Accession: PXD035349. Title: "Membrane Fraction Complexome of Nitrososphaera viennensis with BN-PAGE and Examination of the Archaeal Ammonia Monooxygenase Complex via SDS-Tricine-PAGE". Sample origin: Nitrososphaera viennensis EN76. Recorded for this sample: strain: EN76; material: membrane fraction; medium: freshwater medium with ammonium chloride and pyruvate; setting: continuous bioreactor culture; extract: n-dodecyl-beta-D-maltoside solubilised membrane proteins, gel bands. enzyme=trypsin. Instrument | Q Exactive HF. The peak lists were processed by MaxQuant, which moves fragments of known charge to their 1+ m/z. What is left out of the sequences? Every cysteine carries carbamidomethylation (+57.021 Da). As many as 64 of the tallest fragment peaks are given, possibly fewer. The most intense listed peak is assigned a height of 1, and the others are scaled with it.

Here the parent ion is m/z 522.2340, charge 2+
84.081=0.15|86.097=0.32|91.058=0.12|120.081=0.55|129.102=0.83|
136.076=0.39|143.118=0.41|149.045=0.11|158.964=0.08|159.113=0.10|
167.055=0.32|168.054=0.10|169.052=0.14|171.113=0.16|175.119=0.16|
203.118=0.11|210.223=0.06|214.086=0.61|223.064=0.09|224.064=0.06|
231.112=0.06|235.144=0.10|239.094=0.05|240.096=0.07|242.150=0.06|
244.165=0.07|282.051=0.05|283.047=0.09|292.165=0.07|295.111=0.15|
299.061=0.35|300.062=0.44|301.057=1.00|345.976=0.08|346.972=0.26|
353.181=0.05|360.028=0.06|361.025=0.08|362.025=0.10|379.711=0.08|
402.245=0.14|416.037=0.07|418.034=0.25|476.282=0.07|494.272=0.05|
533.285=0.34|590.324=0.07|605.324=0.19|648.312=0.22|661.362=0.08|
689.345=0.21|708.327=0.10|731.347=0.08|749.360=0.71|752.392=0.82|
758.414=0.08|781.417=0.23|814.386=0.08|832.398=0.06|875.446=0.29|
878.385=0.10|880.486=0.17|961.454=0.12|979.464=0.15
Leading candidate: FM(+15.99)TDMGGLR
Match confidence: 99%
Molecular formula: C43H70N12O14S2
Theoretical neutral mass: 1042.4576 Da
Explained intensity: 22%
Cleavages seen: 5 of 8
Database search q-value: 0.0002
Source protein: NADH-quinone oxidoreductase subunit L (nuoL, A0A060HJE3)
Residues: 404-412
Observed mass: 1042.453 Da
Order taken from the database: F1-M2, G6-L8
Peak annotations: immonium L/I = 86.097, immonium F = 120.081, y(1) = 175.119, b(2)-CH4SO = 231.112, b(2) = 295.111, y(4) = 402.245, y(5) = 533.285, y(6) = 648.312, y(7)-H2O = 731.347, y(7) = 749.360, y(8)-CH4SO = 832.398, y(8)-H2O = 878.385